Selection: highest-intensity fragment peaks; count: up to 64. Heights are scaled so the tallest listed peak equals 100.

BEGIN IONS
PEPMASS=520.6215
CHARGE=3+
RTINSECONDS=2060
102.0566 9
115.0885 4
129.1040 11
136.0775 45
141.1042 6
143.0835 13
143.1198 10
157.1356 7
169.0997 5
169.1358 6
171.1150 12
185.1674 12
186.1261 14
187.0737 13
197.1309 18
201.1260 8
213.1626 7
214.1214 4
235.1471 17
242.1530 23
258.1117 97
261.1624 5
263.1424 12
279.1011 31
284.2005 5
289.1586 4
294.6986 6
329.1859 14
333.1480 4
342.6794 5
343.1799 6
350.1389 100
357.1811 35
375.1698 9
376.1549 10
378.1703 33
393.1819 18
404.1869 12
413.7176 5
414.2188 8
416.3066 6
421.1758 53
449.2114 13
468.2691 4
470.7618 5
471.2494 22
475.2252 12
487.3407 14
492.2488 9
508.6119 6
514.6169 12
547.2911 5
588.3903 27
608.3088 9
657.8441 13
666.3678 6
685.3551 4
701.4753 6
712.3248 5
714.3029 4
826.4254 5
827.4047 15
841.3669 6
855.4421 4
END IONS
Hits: {"EVKDEEELTALRK": "90%"}
Modifications: none; Molecular formula: C66H114N18O25; Calculated mass: 1558.8203 Da; Explained intensity: 12%; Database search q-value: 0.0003; Organism: Leuconostoc gasicomitatum; Measured neutral mass: 1558.843 Da
Identified fragments: 102.0566: a1, 129.1040: y1-H2O, 201.1260: a2, 294.6986: y5++, 416.3066: y3, 487.3407: y4, 514.6169: precursor-H2O+++, 588.3903: y5, 666.3678: y11++, 701.4753: y6, 712.3248: b6-H2O, 841.3669: b7-H2O

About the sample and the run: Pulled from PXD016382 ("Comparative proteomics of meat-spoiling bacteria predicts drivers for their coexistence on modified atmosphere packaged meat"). The sample: material: bacterial cells; medium: meat simulation medium; time: exponential growth phase. Digest: trypsin. Instrument = Q Exactive HF-X; fragmentation = HCD.